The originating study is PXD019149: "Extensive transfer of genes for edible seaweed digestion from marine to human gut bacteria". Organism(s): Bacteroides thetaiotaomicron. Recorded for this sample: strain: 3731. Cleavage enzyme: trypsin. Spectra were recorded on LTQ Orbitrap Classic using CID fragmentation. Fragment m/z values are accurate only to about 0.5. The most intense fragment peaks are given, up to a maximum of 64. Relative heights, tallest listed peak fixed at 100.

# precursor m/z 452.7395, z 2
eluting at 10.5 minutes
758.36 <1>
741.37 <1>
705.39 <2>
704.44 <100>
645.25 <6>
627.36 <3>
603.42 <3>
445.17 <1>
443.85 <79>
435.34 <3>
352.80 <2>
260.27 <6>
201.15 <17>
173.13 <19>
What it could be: {"TVTNNDLK": "99%"}
Mods: none
Calculated monoisotopic mass: 903.4662 Da
Precursor error: -1.9 ppm
Bond coverage: 4 of 7
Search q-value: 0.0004
Species: Bacteroides thetaiotaomicron
Precursor neutral mass: 903.464 Da
Peaks accounted for: y2 (260.27) | y5 (603.42) | y6 (704.44) | b2 (201.15) | b6 (645.25) | b7 (758.36) | b6-H2O (627.36) | b7-NH3 (741.37) | a2 (173.13) | precursor-H2O^2 (443.85) | y6 isotope (705.39)